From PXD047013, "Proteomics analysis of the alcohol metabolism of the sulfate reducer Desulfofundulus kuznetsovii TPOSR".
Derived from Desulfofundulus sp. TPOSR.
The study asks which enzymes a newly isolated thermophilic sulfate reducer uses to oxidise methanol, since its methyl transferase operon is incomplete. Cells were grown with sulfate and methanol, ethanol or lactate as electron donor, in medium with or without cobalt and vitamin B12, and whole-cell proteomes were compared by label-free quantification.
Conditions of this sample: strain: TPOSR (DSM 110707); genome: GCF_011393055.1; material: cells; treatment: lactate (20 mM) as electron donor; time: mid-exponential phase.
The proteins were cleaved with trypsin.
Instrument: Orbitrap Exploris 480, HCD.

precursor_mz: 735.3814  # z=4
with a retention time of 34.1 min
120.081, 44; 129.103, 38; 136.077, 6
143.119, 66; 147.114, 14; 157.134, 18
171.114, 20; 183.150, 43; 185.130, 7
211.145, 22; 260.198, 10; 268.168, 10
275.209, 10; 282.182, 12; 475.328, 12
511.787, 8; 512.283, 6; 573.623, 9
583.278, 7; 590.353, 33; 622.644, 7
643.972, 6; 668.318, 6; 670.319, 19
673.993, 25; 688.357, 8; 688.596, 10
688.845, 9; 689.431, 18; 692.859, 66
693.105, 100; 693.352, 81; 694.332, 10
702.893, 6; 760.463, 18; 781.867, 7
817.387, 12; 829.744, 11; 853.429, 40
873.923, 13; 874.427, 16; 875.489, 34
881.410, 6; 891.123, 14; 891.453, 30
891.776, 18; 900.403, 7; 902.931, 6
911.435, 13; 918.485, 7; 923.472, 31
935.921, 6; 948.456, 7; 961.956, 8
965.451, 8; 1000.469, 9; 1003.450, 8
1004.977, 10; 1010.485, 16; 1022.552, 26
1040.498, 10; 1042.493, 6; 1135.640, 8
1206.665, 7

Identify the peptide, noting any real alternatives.
1) GLPLAYNKDMQEDKEALFDAVDTVKK	0.99

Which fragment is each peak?
m/z 120.081: Imm-F
m/z 129.103: y1-H2O
m/z 136.077: Imm-Y
m/z 143.119: a2
m/z 147.114: y1
m/z 171.114: b2
m/z 268.168: b3
m/z 275.209: y2
m/z 282.182: int. PLA
m/z 475.328: y4
m/z 511.787: y9++
m/z 590.353: y5
m/z 689.431: y6
m/z 692.859: y24++++
m/z 693.105: y24++++ M+1
m/z 693.352: y24++++ M+2
m/z 760.463: y7
m/z 829.744: y21+++
m/z 853.429: y22+++
m/z 875.489: y8
m/z 891.123: y23+++
m/z 891.453: y23+++ M+1
m/z 918.485: y16++
m/z 923.472: y24+++
m/z 1022.552: y9
m/z 1135.640: y10
m/z 1206.665: y11